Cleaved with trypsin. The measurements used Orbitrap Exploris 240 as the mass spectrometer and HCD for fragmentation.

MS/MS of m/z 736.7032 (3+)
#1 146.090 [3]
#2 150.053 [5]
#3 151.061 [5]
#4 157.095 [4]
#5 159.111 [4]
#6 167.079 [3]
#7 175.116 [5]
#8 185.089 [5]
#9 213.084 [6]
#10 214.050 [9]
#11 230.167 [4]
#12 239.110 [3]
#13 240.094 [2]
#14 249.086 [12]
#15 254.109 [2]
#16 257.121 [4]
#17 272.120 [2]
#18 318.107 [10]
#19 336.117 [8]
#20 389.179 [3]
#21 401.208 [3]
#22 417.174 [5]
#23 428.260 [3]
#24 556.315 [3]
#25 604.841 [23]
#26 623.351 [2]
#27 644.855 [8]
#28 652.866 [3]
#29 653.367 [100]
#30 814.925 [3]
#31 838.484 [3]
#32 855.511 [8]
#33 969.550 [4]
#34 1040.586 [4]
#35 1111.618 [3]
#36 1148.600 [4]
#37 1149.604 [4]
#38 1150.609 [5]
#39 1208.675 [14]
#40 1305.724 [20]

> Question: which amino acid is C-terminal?
The residue is arginine (R).

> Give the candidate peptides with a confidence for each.
1) TM(+15.99)SVQQPDPPAANPK(+229.16)PER 0.99

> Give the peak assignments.
175.116,y1
185.089,b2-CH4SO
213.084,internal PD
230.167,whole tag
249.086,b2
257.121,internal QQ
272.120,b3-CH4SO
318.107,b3-H2O
336.117,b3
401.208,y3
417.174,b4-H2O
428.260,y5(2+)
556.315,y8(2+)
604.841,y9(2+)
644.855,y10-NH3(2+)
653.367,y10(2+)
814.925,y13-NH3(2+)
838.484,y5-NH3
855.511,y5
969.550,y6
1040.586,y7
1111.618,y8
1208.675,y9
1305.724,y10

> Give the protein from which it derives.
Membrane-associated phosphatidylinositol transfer protein 3 (Pitpnm3, Q3UHE1), residues 926 to 943.

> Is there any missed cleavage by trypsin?
None.